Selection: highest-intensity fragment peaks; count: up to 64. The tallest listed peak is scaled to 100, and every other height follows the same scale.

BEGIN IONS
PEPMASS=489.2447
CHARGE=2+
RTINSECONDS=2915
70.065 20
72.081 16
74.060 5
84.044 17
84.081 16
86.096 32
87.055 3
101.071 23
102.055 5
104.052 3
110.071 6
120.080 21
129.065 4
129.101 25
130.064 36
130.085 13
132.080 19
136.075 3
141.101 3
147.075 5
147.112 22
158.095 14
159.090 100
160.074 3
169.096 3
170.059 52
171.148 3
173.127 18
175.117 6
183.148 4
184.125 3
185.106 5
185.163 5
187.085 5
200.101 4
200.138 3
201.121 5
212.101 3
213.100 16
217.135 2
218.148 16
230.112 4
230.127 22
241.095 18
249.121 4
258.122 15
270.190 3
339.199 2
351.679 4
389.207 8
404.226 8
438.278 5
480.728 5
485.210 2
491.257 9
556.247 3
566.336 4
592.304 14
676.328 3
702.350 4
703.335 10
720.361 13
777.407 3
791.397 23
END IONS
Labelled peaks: 147.112 is y1; 218.148 is y2; 404.226 is y3; 491.257 is y4; 592.304 is y5; 720.361 is y6; 791.397 is y7; 258.122 is b2; 129.101 is y1-18; 130.085 is y1-17; 200.138 is y2-18; 201.121 is y2-17; 702.350 is y6-18; 703.335 is y6-17; 351.679 is y6-18^2; 556.247 is b5-18; 230.127 is a2; 480.728 is parent-17^2; 74.060 is imm T; 84.044 is imm Q-17; 84.081 is imm K-17; 101.071 is imm Q; 159.090 is imm W
Assignment: WAQTSWAK - 0.99
Modified residues: none
Formula: C46H64N12O12
Error: -1.9 ppm
Intensity explained: 50%
Backbone bonds with an ion: 7 of 7
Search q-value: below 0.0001
Taxon: Sparus aurata
Order not shown by the fragments: none

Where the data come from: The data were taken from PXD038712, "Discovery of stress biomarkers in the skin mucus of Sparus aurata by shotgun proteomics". The sample analysed here came from Sparus aurata. Conditions of this sample: material: skin mucus; treatment: hypoxia. Proteins were proteolysed with trypsin. The mass spectrometer was Q Exactive.